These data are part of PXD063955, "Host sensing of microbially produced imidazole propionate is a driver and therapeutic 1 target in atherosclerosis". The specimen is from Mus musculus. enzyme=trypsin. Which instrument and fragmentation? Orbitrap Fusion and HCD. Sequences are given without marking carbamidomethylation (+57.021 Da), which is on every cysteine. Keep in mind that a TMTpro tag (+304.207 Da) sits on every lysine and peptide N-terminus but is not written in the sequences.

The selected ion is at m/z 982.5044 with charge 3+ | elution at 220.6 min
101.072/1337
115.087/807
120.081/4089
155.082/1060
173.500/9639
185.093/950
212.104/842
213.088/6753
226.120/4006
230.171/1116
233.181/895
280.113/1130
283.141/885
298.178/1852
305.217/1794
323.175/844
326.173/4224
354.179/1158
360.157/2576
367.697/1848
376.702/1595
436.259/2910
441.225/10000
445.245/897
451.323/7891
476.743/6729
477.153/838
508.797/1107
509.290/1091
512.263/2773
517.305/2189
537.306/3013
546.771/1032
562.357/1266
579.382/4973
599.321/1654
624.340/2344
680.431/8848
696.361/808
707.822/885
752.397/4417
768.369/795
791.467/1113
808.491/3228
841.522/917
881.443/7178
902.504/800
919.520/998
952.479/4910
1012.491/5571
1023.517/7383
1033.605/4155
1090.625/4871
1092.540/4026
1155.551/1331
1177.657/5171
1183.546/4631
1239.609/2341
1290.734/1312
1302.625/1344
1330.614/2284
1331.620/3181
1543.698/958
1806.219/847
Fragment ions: 101.072: Imm-Q | 120.081: Imm-F | 155.082: int(GP) | 185.093: int(PD-CO) | 213.088: int(PD) | 226.120: int(PQ) | 283.141: int(GPQ) | 305.217: whole tag | 326.173: int(PDI) | 354.179: int(PQQ) | 360.157: int(FPD) | 436.259: b1 | 451.323: y1 | 508.797: y6-NH3^2 | 517.305: y6^2 | 537.306: b2 | 562.357: y2-NH3 | 579.382: y2 | 624.340: b3 | 680.431: y3 | 752.397: b4 | 791.467: y4-NH3 | 808.491: y4 | 881.443: b5 | 919.520: y5-NH3 | 952.479: b6 | 1023.517: b7 | 1033.605: y6 | 1090.625: y7 | 1155.551: a8 | 1177.657: y8 | 1183.546: b8 | 1290.734: y9 | 1302.625: a9 | 1330.614: b9 | 1331.620: b9+i
Peptide call: MTSQEAACFPDIISGPQQTQK [99%]
Modifications: only the fixed ones | Elemental formula: C114[13C]14H207N29[15N]4O41S2 | Error: -0.2 ppm | Backbone bonds with an ion: 17 of 20 | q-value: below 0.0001 | Precursor neutral mass: 2944.491 Da